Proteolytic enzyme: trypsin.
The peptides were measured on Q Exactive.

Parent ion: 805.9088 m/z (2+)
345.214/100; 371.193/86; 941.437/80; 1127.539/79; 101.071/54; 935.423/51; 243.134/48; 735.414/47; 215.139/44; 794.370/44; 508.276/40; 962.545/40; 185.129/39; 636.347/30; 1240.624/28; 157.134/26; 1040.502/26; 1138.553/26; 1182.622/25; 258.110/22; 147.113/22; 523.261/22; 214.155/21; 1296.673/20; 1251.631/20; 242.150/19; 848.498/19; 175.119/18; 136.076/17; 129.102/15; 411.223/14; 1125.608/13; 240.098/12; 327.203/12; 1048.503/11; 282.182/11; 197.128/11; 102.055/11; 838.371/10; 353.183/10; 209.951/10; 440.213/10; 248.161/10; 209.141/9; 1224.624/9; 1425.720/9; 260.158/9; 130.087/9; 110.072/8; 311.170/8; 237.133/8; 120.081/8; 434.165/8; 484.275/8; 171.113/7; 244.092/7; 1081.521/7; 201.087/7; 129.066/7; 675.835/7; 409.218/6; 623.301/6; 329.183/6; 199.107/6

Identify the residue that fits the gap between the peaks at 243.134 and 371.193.
The residue matching the gap of 128.059 is glutamine (Q), residue mass 128.059.

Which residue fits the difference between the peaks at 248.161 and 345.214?
Gap of 97.053 observed, consistent with residue mass 97.053 for proline (P).

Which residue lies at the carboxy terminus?
Lysine, symbol K.

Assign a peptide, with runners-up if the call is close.
LEQLSVFGNDYPTK
Estimated probability: 99%
Close rivals: none

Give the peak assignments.
147.11 → y1
248.16 → y2
345.21 → y3
508.28 → y4
623.30 → y5
794.37 → y7
941.44 → y8
1040.50 → y9
1127.54 → y10
1240.62 → y11
243.13 → b2
371.19 → b3
484.28 → b4
129.10 → y1-H2O
130.09 → y1-NH3
327.20 → y3-H2O
675.84 → y12-H2O++
353.18 → b3-H2O
215.14 → a2
171.11 → PT-CO internal
199.11 → PT internal
214.16 → QL-CO internal
240.10 → EQ-H2O internal
242.15 → QL internal
258.11 → EQ internal
311.17 → QLS-H2O internal
329.18 → QLS internal
434.17 → FGND internal
101.07 → imm Q
102.06 → imm E
120.08 → imm F
136.08 → imm Y

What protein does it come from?
UDP-glucose 4-epimerase (galE, P55180), residues 211 to 224.

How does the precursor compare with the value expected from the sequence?
The theoretical m/z is 805.9067, which gives an error of +2.6 ppm.

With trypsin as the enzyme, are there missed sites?
Zero.